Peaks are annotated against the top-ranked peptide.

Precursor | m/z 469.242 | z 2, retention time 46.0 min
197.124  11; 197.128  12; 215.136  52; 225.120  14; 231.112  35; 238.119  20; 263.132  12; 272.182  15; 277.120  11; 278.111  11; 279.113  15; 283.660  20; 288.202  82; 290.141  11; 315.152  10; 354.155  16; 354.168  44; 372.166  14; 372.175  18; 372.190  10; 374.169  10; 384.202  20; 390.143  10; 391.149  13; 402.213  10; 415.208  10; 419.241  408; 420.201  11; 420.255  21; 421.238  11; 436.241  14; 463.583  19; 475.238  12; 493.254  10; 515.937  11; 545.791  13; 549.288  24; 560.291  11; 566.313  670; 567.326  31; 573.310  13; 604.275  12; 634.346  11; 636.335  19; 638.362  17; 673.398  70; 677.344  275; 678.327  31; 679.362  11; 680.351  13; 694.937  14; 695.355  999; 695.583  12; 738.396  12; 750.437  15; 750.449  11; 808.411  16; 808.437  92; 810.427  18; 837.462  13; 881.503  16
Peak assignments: 288.20 (y2) | 419.24 (y3) | 566.31 (y4) | 283.66 (y4++) | 695.36 (y5) | 808.44 (y6) | 372.18 (b3) | 402.21 (y3-NH3) | 549.29 (y4-NH3) | 677.34 (y5-H2O) | 678.33 (y5-NH3) | 225.12 (b2-H2O) | 354.17 (b3-H2O) | 215.14 (a2) | 277.12 (int(EF)) | 279.11 (int(FM))
Proposed peptides:
1) ELEFMIR, 0.99
Mods: none; Calculated mass: 936.4739 Da; Explained intensity: 80%; Bonds covered: 5 of 6; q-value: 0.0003; From protein: pyruvate, phosphate dikinase (NEF87_001511, A0ABY6HRP1); Residues: 655-661; Protein's organism: Candidatus Lokiarchaeum; Measured neutral mass: 936.469 Da

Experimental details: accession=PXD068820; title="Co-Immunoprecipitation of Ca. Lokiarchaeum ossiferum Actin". Material from Candidatus Lokiarchaeum ossiferum was analysed. Recorded for this sample: material: formaldehyde-crosslinked cell lysate; treatment: IgG beads (control); extract: immunoprecipitation, on-bead digest. The protein sample was treated with trypsin for digestion. The peptides were measured on timsTOF HT.